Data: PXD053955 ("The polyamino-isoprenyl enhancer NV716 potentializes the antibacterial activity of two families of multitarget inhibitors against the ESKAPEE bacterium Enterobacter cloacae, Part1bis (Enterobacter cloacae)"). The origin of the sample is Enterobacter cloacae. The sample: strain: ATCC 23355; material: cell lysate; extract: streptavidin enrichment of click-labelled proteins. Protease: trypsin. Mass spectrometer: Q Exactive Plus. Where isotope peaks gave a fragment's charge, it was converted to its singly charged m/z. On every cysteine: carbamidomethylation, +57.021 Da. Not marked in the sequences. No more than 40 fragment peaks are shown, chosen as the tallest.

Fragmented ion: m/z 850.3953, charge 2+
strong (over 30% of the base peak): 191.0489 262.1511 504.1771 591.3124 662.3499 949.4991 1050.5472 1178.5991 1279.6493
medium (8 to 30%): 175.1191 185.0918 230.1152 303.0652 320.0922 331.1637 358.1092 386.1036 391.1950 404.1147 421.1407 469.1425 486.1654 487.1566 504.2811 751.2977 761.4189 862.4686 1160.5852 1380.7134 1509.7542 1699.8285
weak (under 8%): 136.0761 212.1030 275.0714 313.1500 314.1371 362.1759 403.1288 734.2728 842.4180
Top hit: [Carbamyl]-M[Oxidation]ETTQTSTVASIESR - good
Modifications: carbamylation on the N-terminus and oxidation on M1
Formula: C66H114N20O30S
Mass error: +1.8 ppm
Matched intensity: 85%
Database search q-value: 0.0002
Precursor neutral mass: 1698.776 Da
Stretches of unproven order: none
Identified fragments:
m/z 175.12: y1
m/z 191.05: b1
m/z 212.10: int(TQ-H2O)
m/z 230.12: int(TQ)
m/z 262.15: y2
m/z 313.15: int(TTQ-H2O)
m/z 320.09: b2
m/z 331.16: int(TTQ)
m/z 391.20: y3
m/z 403.13: b3-H2O
m/z 421.14: b3
m/z 504.18: b4-H2O
m/z 504.28: y4
m/z 591.31: y5
m/z 662.35: y6
m/z 734.27: b6-NH3
m/z 751.30: b6
m/z 761.42: y7
m/z 862.47: y8
m/z 949.50: y9
m/z 1050.55: y10
m/z 1160.59: y11-H2O
m/z 1178.60: y11
m/z 1279.65: y12
m/z 1380.71: y13
m/z 1509.75: y14